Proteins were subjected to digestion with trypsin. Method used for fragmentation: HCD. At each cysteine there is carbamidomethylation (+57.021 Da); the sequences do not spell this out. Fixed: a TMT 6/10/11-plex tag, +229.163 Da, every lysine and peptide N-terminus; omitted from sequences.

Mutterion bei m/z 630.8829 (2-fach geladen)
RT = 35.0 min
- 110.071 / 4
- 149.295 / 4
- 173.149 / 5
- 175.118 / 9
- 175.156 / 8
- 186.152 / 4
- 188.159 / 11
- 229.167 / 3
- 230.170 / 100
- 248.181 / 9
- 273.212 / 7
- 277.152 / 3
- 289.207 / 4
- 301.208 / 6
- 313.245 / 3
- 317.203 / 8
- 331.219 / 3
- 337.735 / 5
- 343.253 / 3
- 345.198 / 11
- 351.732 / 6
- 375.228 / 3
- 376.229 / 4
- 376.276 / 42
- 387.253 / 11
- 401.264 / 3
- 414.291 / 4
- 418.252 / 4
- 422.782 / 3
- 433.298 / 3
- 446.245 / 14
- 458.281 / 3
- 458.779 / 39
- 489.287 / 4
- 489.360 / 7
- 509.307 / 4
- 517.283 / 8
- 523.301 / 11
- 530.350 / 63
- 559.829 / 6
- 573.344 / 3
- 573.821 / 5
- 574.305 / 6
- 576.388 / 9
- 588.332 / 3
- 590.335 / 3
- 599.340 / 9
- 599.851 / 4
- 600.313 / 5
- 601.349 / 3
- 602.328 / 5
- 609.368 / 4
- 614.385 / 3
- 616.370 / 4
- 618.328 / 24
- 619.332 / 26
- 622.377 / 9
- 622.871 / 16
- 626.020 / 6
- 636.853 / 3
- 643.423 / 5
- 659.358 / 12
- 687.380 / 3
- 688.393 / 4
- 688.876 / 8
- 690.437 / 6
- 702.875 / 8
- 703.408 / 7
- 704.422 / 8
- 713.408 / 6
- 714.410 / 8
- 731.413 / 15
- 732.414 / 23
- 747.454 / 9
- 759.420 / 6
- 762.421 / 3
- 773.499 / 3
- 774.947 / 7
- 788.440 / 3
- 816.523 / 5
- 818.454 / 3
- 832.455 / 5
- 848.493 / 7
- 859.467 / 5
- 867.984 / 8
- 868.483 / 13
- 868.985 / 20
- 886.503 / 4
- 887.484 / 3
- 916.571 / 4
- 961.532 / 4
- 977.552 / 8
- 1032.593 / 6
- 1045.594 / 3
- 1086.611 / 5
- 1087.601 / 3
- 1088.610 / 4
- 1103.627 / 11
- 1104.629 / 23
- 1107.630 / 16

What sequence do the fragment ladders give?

Charge 2+ and m/z 630.8829 put the neutral mass of the precursor at 1259.751 Da.

In the y series, reading runs from the C-terminus and begins at water plus a proton (19.018):
y1 376.276: +357.258 = K(+229.16)
y2 433.298: +57.022 = G
y3 530.350: +97.052 = P
Mass difference, last y ion to MH+: 730.41 = an open gap

We read the b series from the N-terminus, starting from a proton (1.007):
b1 317.203: +316.196 = S with the terminal +229.16
b2 446.245: +129.042 = E
b3 517.283: +71.038 = A
b4 618.328: +101.045 = T
b5 731.413: +113.085 = L/I
What remains between the final b ion and the whole peptide (MH+, less water)? 511.33 = an open gap

Result: SEATIPGK, 1259.749 Da (calculated). The masses do not tell L from I, so that choice is not read from the ladders.

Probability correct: 99%
Annotated peaks:
  230.170 tag ion
  530.350 y3
  376.276 y1
  618.328 b4
  731.413 b5
  446.245 b2
  517.283 b3
  317.203 b1
  713.408 b5-H2O
  600.313 b4-H2O
  418.252 a2
  489.287 a3
  289.207 a1
  590.335 a4
  433.298 y2